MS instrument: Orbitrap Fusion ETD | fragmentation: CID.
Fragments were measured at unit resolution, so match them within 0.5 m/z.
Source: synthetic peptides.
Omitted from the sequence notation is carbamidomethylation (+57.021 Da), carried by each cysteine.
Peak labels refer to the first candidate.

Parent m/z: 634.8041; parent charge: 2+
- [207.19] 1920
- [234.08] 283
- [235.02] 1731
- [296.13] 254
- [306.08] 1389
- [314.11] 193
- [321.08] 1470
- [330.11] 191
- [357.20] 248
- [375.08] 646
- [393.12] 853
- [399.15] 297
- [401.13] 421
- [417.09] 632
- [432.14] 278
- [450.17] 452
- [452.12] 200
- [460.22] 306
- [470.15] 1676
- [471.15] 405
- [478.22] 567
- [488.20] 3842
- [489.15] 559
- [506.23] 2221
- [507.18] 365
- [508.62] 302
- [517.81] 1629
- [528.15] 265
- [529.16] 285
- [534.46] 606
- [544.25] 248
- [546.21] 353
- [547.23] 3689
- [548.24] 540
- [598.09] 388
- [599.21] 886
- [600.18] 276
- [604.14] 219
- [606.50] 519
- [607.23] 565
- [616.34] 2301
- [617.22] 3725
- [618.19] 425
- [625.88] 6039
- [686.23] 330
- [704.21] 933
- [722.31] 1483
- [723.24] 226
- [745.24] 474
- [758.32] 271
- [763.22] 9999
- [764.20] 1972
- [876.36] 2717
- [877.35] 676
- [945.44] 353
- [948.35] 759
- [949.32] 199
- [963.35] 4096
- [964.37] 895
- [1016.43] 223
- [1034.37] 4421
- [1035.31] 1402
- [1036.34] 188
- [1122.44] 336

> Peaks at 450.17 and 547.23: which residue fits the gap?
Gap: 97.06 | Match: proline (P) | Residue mass: 97.05

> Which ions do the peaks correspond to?
234.08: y2 +SK, 321.08: y3 +S, 450.17: y4 +E, 547.23: y5 +P, 763.22: y7 +ES, 876.36: y8 +L, 963.35: y9 +S, 1034.37: y10 +A, 517.81: y10++, 235.02: b2 +SF, 306.08: b3 +A, 393.12: b4 +S, 506.23: b5 +L, 722.31: b7 +ES, 948.35: b9 +PE, 1122.44: b11 +SS, 432.14: y4-H2O, 529.16: y5-H2O, 745.24: y7-H2O, 945.44: y9-H2O, 1016.43: y10-H2O, 375.08: b4-H2O, 488.20: b5-H2O, 704.21: b7-H2O, 478.22: a5, 607.23: a6, 617.22: b6-H2O or y6-NH3, 625.88: precursor-H2O++, 507.18: b5 isotope, 548.24: y5 isotope, 723.24: b7 isotope, 764.20: y7 isotope, 877.35: y8 isotope, 949.32: b9 isotope, 964.37: y9 isotope

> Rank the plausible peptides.
SFASLESPESSK
P(correct): 99%

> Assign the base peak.
What appears at m/z 763.22 is y7, namely the last 7 residues (ESPESSK), charge 1+.

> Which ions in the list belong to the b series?
b2, b3, b4, b5, b7, b9 and b11.

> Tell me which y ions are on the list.
y2, y3, y4, y5, y7, y8, y9 and y10.